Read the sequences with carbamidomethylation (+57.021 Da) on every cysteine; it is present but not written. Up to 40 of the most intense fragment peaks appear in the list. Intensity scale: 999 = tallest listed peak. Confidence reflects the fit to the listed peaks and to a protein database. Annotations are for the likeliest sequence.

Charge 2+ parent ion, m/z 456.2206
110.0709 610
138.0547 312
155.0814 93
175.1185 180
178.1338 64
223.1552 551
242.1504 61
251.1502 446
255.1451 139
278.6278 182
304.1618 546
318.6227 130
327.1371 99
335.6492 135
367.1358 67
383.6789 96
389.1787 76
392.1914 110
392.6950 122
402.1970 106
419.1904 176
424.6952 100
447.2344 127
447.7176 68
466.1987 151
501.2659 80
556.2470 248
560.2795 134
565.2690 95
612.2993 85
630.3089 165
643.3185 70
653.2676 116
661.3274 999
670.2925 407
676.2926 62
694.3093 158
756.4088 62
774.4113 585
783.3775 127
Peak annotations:
- H immonium, 110.0709
- y2, 304.1618
- y5, 670.2925
- y4, 556.2470
- y4^2, 278.6278
- y1, 175.1185
- y3, 419.1904
- y5^2, 335.6492
- y6, 783.3775
- y5-NH3, 653.2676
- y6^2, 392.1914
- y5-NH3^2, 327.1371
- y6-NH3^2, 383.6789
- internal-NHD, 367.1358
- b3, 242.1504
Peptide call: GALNHDER
Chance of being right: 99%
Formula: C36H58N14O14 | Calculated mass: 910.4257 Da | Error: +1.0 ppm | Intensity explained: 39% | Backbone bonds with an ion: 6 of 7 | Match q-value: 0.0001 | From protein: DNA-directed RNA polymerase subunit beta' (rpoC, P9WGY7) | Protein's organism: Mycobacterium tuberculosis | Measured neutral mass: 910.427 Da | Residues whose order the peaks leave open: G1-A2

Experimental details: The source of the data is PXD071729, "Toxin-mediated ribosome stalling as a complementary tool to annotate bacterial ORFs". This one is from Mycobacterium tuberculosis H37Rv. The peptides come from proteins digested with trypsin. MS instrument: Orbitrap Eclipse.